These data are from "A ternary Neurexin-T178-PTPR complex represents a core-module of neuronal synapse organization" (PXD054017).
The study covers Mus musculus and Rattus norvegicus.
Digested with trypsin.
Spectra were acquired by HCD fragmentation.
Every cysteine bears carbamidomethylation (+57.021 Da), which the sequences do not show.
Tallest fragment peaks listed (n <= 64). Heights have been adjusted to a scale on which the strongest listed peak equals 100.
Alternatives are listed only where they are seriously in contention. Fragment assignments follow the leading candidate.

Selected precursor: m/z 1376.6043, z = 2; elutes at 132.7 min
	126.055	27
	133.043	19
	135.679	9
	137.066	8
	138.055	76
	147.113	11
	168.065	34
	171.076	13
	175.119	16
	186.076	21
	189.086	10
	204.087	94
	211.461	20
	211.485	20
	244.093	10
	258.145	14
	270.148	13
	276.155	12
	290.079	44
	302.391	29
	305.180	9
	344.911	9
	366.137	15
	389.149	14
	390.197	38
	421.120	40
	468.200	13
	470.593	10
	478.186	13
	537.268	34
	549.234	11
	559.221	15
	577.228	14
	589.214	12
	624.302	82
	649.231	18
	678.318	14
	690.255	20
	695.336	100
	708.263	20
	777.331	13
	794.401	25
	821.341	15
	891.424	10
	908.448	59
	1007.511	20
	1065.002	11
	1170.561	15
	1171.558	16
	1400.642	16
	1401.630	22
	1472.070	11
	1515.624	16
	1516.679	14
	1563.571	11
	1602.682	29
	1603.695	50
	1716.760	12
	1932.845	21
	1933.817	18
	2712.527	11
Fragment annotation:
- y1 +K, 147.113
- y2 +E, 276.155
- y3 +N, 390.197
- y4 +F, 537.268
- y5 +S, 624.302
- y6 +A, 695.336
- y7 +V, 794.401
- y8 +N, 908.448
- y9 +V, 1007.511
- y10 +Y, 1170.561
- y12 +DD, 1400.642
- y13 +D, 1515.624
- y14 +S, 1602.682
- b2 +TS, 189.086
- b5 +VCE, 577.228
- b6 +M, 708.263
- b7 +L, 821.341
- y2-H2O, 258.145
- y6-NH3, 678.318
- y8-NH3, 891.424
- b2-H2O, 171.076
- b3-H2O, 270.148
- b5-H2O, 559.221
- b6-H2O, 690.255
- a5, 549.234
- NE internal, 244.093
- CE internal, 290.079
- VCE internal, 389.149
- CEM internal, 421.120
- SFNE internal, 478.186
- C(cam) immonium, 133.043
- y10 isotope, 1171.558
- y12 isotope, 1401.630
- y14 isotope, 1603.695
Potential peptides:
1. TSVCEMLDTLSDDDYVNVASFNEK (99%)
PTMs: only the fixed ones; Calculated monoisotopic mass: 2751.1891 Da; Share of listed intensity explained: 60%; Cleavages seen: 17 of 23; Residues whose order the peaks leave open: T1-S2, V3-E5, D8-L10